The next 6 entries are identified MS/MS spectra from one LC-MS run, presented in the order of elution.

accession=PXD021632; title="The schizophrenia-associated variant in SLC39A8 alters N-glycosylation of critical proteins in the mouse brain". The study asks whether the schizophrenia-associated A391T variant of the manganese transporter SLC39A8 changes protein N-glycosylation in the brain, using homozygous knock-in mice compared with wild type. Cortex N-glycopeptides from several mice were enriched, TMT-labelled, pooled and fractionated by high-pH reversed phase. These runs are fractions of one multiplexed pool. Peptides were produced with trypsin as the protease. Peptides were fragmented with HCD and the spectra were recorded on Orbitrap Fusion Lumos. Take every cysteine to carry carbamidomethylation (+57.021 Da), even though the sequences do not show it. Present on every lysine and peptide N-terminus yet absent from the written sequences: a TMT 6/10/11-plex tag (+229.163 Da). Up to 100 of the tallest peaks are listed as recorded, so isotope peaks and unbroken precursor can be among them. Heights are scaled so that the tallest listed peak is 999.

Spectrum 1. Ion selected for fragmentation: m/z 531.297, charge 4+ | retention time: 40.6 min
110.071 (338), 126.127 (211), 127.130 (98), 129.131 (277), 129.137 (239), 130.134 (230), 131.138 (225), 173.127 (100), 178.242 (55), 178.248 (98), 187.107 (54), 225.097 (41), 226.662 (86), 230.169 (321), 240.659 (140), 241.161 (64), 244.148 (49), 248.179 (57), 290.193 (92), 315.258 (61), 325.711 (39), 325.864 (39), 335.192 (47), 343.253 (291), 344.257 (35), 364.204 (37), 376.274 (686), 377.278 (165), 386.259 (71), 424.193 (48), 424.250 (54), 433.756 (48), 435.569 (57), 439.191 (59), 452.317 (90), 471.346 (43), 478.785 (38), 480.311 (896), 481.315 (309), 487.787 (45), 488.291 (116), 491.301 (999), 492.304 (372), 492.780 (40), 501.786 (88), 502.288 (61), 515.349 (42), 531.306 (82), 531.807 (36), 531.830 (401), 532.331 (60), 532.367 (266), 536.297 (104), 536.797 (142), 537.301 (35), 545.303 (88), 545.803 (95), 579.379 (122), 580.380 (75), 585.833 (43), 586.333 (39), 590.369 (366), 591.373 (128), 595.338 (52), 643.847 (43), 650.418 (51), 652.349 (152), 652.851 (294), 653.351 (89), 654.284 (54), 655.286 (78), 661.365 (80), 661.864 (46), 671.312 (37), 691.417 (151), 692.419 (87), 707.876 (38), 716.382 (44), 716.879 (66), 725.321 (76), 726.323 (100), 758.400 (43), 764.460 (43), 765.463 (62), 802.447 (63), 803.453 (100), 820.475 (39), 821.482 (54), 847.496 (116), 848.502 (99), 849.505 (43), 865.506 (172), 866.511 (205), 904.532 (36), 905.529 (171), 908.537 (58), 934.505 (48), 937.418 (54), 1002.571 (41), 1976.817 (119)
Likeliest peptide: IHVAGGTHSVN[Deamidated]QTVN[Deamidated]K, very likely
What each peak is: y2 491.301 | b2 480.311 | y1 376.274 | y2+i 492.304 | y3 590.369 | imm. H 110.071 | tag ion 230.169 | b2+i 481.315 | b1 343.253 | tag reporter 129.131 | tag reporter 129.137 | tag reporter 130.134 | tag reporter 131.138 | tag reporter 126.127 | b7 865.506 | y1+i 377.278 | b11^2 652.349 | y4 691.417 | b2^2 240.659 | y3+i 591.373 | b3 579.379 | b7-18 847.496 | b9-18^2 536.297 | b7-18+i 848.502 | tag reporter 127.130 | b9^2+i 545.803 | b3^2 290.193 | a2 452.317 | b8^2 501.786 | b9^2 545.303 | y4+i 692.419 | b3+i 580.380 | b12^2+i 716.879 | b2^2+i 241.161 | y5-17 802.447 | b8^2+i 502.288 | a1 315.258 | int(HSVN[Deamidated]) 439.191 | int(SV) 187.107 | b7-18^2 424.250 | b4 650.418 | y6 934.505 | b12^2 716.382 | b10-18^2 585.833 | b6 764.460 | b7-18+2i 849.505 | b8 1002.571 | int(HS) 225.097 | b8-18^2 492.780 | b10-18^2+i 586.333 | b4^2 325.711 | b1+i 344.257

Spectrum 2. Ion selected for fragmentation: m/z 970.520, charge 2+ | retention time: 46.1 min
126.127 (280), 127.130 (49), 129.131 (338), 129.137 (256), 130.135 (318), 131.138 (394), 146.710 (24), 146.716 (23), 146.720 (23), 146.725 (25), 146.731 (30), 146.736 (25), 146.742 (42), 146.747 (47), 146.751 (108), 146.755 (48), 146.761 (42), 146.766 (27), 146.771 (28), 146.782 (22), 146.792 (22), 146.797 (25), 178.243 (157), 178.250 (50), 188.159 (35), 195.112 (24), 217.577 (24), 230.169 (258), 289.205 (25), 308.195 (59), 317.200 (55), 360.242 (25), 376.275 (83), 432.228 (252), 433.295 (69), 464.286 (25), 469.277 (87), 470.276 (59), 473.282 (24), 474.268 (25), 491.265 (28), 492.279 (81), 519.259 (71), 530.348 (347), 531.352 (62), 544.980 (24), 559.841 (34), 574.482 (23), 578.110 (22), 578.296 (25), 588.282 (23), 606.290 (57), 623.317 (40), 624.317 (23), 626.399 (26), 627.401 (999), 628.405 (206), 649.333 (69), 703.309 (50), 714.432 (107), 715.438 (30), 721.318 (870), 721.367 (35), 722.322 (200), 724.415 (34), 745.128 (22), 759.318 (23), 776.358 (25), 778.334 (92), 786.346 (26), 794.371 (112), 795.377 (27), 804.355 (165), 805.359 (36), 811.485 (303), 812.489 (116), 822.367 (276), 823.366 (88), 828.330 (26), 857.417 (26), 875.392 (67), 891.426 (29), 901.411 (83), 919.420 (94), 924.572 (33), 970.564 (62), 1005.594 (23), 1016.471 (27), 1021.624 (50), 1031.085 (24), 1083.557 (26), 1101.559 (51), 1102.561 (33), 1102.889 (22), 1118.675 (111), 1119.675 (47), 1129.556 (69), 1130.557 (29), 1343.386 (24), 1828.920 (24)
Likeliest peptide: SN[Deamidated]SSDTPPLPSPPGK, near certain
What each peak is: y4 627.401 | b5 721.318 | tag reporter 131.138 | y3 530.348 | tag reporter 129.131 | tag reporter 130.135 | y6 811.485 | tag reporter 126.127 | b6 822.367 | tag ion 230.169 | tag reporter 129.137 | b2 432.228 | y4+i 628.405 | b5+i 722.322 | b6-18 804.355 | y6+i 812.489 | a6 794.371 | y9 1118.675 | y5 714.432 | b7 919.420 | b6+i 823.366 | b7-18 901.411 | y1 376.275 | int(PPLPS) 492.279 | b3 519.259 | b9 1129.556 | y2 433.295 | y3+i 531.352 | int(PPL) 308.195 | b4 606.290 | b1 317.200 | a9 1101.559 | y8 1021.624 | b5-18 703.309 | tag reporter 127.130 | y9+i 1119.675 | b6-18+i 805.359 | y9^2 559.841 | a9+i 1102.561 | y7 924.572 | y5+i 715.438 | a7 891.426 | b9+i 1130.557 | a3 491.265 | b8 1016.471 | a6+i 795.377 | a4 578.296 | a1 289.205 | int(PP) 195.112 | b4-18 588.282

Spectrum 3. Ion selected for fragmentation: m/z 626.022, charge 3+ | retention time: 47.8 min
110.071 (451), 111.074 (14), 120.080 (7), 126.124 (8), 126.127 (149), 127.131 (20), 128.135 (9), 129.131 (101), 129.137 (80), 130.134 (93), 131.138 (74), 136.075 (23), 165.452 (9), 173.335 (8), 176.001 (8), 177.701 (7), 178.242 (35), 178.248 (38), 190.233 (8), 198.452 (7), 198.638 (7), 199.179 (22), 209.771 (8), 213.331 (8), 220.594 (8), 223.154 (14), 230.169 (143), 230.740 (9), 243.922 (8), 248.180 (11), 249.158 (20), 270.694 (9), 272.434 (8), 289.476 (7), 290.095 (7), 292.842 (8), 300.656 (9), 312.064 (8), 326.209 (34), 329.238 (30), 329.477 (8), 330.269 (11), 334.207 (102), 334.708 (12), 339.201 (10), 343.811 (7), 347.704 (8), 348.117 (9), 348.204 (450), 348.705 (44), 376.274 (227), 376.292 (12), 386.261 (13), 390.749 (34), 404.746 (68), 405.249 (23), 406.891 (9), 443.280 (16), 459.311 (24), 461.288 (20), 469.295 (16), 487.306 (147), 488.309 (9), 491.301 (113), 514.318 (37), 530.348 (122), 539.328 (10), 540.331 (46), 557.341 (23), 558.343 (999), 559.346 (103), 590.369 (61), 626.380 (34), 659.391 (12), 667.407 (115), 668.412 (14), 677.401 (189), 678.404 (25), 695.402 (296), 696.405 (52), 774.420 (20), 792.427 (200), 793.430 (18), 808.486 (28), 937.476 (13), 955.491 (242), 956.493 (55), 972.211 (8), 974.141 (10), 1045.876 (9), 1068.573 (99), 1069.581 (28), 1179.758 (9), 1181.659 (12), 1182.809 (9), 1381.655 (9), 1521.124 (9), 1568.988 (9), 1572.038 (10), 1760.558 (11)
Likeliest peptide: VGTAHIIYN[Deamidated]SVDK, near certain
What each peak is: b4 558.343 | imm. H 110.071 | b5^2 348.204 | b5 695.402 | y6 955.491 | y1 376.274 | y5 792.427 | y4 677.401 | tag reporter 126.127 | b3 487.306 | tag ion 230.169 | a4 530.348 | a5 667.407 | y2 491.301 | b4+i 559.346 | tag reporter 129.131 | y7 1068.573 | tag reporter 130.134 | tag reporter 129.137 | tag reporter 131.138 | b6^2 404.746 | y3 590.369 | y6+i 956.493 | b5+i 696.405 | b4-18 540.331 | b5^2+i 348.705 | b1 329.238 | b6 808.486 | y7+i 1069.581 | y4+i 678.404 | a3 459.311 | imm. Y 136.075 | b6^2+i 405.249 | tag reporter 127.131 | y12^2 774.420 | b7^2 461.288 | y5+i 793.430 | b3-18 469.295 | imm. H+i 111.074 | a5+i 668.412 | b2 386.261 | y6-18 937.476 | y8 1181.659 | y4-18 659.391 | y4^2 339.201 | tag reporter 128.135 | b3+i 488.309 | tag reporter 126.124

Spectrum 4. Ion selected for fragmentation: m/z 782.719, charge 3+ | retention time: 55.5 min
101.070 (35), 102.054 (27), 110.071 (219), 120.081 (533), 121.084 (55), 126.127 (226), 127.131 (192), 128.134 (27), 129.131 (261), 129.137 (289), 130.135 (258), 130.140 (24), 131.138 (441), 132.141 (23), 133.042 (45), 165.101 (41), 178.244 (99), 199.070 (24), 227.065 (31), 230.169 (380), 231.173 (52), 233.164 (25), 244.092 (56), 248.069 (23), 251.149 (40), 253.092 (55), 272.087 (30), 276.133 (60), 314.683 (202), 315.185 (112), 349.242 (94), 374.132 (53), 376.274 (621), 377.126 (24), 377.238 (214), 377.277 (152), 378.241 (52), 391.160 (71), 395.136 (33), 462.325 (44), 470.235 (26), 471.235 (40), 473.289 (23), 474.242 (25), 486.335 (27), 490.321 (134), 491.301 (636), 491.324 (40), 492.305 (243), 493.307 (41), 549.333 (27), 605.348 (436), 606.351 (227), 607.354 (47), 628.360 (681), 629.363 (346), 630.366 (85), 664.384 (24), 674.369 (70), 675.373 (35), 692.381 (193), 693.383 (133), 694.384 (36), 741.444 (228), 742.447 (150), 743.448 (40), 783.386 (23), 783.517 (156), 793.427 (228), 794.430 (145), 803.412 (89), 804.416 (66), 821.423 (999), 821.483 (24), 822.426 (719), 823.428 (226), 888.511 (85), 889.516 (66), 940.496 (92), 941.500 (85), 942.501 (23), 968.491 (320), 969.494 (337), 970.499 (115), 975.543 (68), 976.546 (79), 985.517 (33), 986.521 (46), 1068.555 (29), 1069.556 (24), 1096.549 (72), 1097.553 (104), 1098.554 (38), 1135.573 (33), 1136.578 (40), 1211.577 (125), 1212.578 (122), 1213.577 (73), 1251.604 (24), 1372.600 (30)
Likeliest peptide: FIDSEFQN[Deamidated]CSFLHN[Deamidated]K, very likely; else FIDSEFQ[Deamidated]NCSFLHN[Deamidated]K, long shot
Too few site-determining ions to place the modification firmly.
What each peak is (best match): b5 821.423 | b5+i 822.426 | y3 628.360 | y2 491.301 | y1 376.274 | imm. F 120.081 | tag reporter 131.138 | b3 605.348 | tag ion 230.169 | y3+i 629.363 | b6+i 969.494 | b6 968.491 | tag reporter 129.137 | tag reporter 129.131 | tag reporter 130.135 | y2+i 492.305 | y4 741.444 | a5 793.427 | b3+i 606.351 | tag reporter 126.127 | b5+2i 823.428 | imm. H 110.071 | b1 377.238 | y3^2 314.683 | b4 692.381 | tag reporter 127.131 | y1+i 377.277 | y4+i 742.447 | a5+i 794.430 | b2 490.321 | b4+i 693.383 | b8 1211.577 | b8+i 1212.578 | b6+2i 970.499 | y3^2+i 315.185 | a1 349.242 | a6 940.496 | b5-18 803.412 | a6+i 941.500 | y5 888.511 | y3+2i 630.366 | y6+i 976.546 | b8+2i 1213.577 | b7 1096.549 | int(FQN[Deamidated]) 391.160 | b4-18 674.369 | y6 975.543 | b5-18+i 804.416 | y5+i 889.516 | int(FQ) 276.133 | int(QN[Deamidated]) 244.092 | int(HN[Deamidated]) 253.092 | imm. F+i 121.084 | tag ion+i 231.173 | b1+i 378.241 | b3+2i 607.354 | imm. C(cam) 133.042 | a2 462.325 | y2+2i 493.307 | int(LH) 251.149 | y4+2i 743.448 | y7+i 1136.578 | b2+i 491.324 | b4+2i 694.384 | imm. Q 101.070 | b4-18+i 675.373 | int(CSF) 395.136 | y7 1135.573 | a7 1068.555 | imm. E 102.054 | tag reporter 128.134 | a7+i 1069.556 | int(CSF-18) 377.126 | tag reporter 130.140 | a4 664.384 | int(CS) 248.069 | y2-18 473.289 | a6+2i 942.501 | tag reporter+i 132.141

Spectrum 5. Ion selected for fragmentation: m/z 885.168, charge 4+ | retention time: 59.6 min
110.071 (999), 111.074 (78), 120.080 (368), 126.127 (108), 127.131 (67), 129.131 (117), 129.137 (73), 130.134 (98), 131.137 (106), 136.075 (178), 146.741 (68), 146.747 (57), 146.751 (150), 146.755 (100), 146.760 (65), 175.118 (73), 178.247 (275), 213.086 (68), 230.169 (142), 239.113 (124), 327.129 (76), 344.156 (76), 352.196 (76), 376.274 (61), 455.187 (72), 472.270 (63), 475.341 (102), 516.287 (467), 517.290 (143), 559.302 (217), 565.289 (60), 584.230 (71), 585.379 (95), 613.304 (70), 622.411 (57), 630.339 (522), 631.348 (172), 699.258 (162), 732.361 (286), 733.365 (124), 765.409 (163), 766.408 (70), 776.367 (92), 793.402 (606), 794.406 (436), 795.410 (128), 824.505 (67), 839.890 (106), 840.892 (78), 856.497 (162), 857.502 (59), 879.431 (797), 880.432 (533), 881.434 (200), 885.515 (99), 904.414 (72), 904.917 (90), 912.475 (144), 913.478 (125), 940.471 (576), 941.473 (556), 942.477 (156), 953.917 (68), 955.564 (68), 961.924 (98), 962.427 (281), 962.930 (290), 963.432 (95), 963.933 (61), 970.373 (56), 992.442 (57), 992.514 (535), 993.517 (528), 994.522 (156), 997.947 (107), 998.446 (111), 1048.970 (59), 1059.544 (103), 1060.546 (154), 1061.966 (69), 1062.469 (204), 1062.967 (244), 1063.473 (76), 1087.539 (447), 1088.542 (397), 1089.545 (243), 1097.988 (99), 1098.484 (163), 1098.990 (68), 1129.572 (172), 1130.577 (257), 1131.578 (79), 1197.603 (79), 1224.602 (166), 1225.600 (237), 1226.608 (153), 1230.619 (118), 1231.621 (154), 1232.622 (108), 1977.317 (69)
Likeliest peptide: AGNSAYFFHPDNQEDAEAITHLFTDVQNR picked at isotope +1, very likely; else AGNSAYFFHPDN[Deamidated]QEDAEAITHLFTDVQNR, long shot
Either deamidation, or the instrument picked a heavier isotope.
What each peak is (best match): imm. H 110.071 | y7 879.431 | b6 793.402 | b7 940.471 | b7+i 941.473 | y8 992.514 | y7+i 880.432 | y8+i 993.517 | b5 630.339 | y4 516.287 | b8 1087.539 | b6+i 794.406 | b8+i 1088.542 | imm. F 120.080 | b15^2+2i 962.930 | y6 732.361 | b15^2+i 962.427 | y9+i 1130.577 | b17^2+2i 1062.967 | b8+2i 1089.545 | b9+i 1225.600 | b4 559.302 | b17^2+i 1062.469 | y7+2i 881.434 | imm. Y 136.075 | y9 1129.572 | b5+i 631.348 | b9 1224.602 | a6 765.409 | int(PDNQED) 699.258 | b7+2i 942.477 | y8+2i 994.522 | y10+i 1231.621 | a8+i 1060.546 | b9+2i 1226.608 | a7 912.475 | y4+i 517.290 | tag ion 230.169 | b6+2i 795.410 | a7+i 913.478 | int(TH) 239.113 | y6+i 733.365 | y10 1230.619 | tag reporter 129.131 | tag reporter 126.127 | y10+2i 1232.622 | b13^2 839.890 | tag reporter 131.137 | a8 1059.544 | b15^2 961.924 | tag reporter 130.134 | b15^2+3i 963.432 | b14^2+i 904.917 | y9+2i 1131.578 | imm. H+i 111.074 | int(ITH) 352.196 | int(PDN) 327.129 | b17^2+3i 1063.473 | tag reporter 129.137 | y1 175.118 | int(PDNQ) 455.187 | b14^2 904.414 | int(PDNQE) 584.230 | a6+i 766.408 | b17^2 1061.966 | int(PD) 213.086 | tag reporter 127.131 | b3 472.270 | y9^2 565.289

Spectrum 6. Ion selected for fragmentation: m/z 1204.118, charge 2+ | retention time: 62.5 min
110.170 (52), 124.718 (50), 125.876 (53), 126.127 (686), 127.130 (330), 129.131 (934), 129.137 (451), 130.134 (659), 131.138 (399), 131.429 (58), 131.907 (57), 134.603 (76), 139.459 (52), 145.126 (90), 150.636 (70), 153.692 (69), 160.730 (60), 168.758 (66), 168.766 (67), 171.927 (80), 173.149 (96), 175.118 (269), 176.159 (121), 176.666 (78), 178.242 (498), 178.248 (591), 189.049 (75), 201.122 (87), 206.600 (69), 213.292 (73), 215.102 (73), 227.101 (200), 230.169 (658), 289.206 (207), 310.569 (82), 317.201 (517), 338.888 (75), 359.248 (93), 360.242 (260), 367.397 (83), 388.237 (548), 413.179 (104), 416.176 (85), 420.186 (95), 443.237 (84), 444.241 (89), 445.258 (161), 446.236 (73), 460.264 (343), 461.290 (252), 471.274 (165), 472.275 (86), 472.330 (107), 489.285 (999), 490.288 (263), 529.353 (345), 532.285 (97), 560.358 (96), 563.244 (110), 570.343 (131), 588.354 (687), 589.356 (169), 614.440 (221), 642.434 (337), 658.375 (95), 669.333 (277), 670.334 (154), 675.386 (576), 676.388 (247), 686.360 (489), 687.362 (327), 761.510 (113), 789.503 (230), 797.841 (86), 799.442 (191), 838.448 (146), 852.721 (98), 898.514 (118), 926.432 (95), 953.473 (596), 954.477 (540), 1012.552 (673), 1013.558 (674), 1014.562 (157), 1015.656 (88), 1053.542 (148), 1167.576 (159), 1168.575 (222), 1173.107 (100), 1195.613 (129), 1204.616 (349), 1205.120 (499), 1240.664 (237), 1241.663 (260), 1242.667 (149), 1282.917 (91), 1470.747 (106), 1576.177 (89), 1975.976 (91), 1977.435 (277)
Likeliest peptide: SATVSYDVDLDNVLPEWVR, near certain
Cleavage: one end was not made by the enzyme
What each peak is: b3 489.285 | tag reporter 129.131 | b4 588.354 | tag reporter 126.127 | y8+i 1013.558 | y8 1012.552 | tag reporter 130.134 | tag ion 230.169 | b7 953.473 | b5 675.386 | b2 388.237 | b7+i 954.477 | b1 317.201 | y5 686.360 | tag reporter 129.137 | tag reporter 131.138 | y3 460.264 | tag reporter 127.130 | y5+i 687.362 | y5-17 669.333 | y1 175.118 | b3+i 490.288 | y10+i 1241.663 | a2 360.242 | a3 461.290 | b5+i 676.388 | y10 1240.664 | b9+i 1168.575 | a1 289.206 | int(PE) 227.101 | y6 799.442 | b4+i 589.356 | b3-18 471.274 | b9 1167.576 | y8+2i 1014.562 | y5-17+i 670.334 | y10+2i 1242.667 | b6 838.448 | b4-18 570.343 | p-17^2 1195.613 | y7 898.514 | int(PEW) 413.179 | a4 560.358 | int(TV) 201.122 | b3-18+i 472.275 | y3-17 443.237 | int(DV) 215.102